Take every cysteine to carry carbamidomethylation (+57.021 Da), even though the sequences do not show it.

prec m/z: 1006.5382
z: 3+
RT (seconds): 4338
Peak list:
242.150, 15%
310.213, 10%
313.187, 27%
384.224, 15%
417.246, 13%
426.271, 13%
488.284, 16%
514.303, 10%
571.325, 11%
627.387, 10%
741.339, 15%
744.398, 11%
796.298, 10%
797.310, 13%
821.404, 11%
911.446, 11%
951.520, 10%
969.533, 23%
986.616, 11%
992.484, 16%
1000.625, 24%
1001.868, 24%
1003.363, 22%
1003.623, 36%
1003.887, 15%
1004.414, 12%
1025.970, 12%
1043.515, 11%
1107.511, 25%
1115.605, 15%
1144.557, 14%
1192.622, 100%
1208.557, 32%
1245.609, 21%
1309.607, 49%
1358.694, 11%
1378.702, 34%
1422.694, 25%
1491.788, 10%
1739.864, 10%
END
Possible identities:
* GIAAIASQTGVPVIFGILTTDTM(+15.99)QQALER (0.90)
Mods: oxidation on M23
Elemental formula: C132H221N35O43S
Calculated mass: 3016.5903 Da
Mass error: +0.8 ppm
Matched intensity: 48%
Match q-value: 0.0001
Species: Synechocystis sp.
Observed mass: 3016.593 Da
Residues whose order the peaks leave open: G1-A3, A6-V11, P12-I14, F15-I17, T22-M23, L27-R29
Fragment matches: 1309.607 (y11), 1208.557 (y10), 313.187 (b4), 1107.511 (y9), 1422.694 (y12), 969.533 (b11), 1245.609 (y11-CH4SO), 488.284 (y4), 992.484 (y8), 242.150 (b3), 1144.557 (y10-CH4SO), 426.271 (b5), 417.246 (y3), 1358.694 (y12-CH4SO), 1043.515 (y9-CH4SO), 744.398 (y6), 310.213 (int(PVI)), 951.520 (b11-H2O), 627.387 (int(PVIFGI)), 514.303 (int(PVIFG)), 1739.864 (y15)
Apparently also in the isolation window: M(+15.99)LGGFLWPLAAVGEYTSGK (2+), giving 741.339 (y7), 821.404 (b7), 911.446 (y9), 1192.622 (y12), 1378.702 (y13), 1491.788 (y14)

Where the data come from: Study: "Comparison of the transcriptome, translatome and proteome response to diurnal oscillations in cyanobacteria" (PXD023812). The origin of the sample is Synechocystis sp. PCC 6803 substr. GT-I. Conditions of this sample: strain: PCC 6803 substrain GT-I; material: cells; medium: BG-11; setting: turbidostat photobioreactor, artificial day-night light regime, 7% CO2. The digesting enzyme was trypsin. Which instrument and fragmentation? Q Exactive HF and HCD.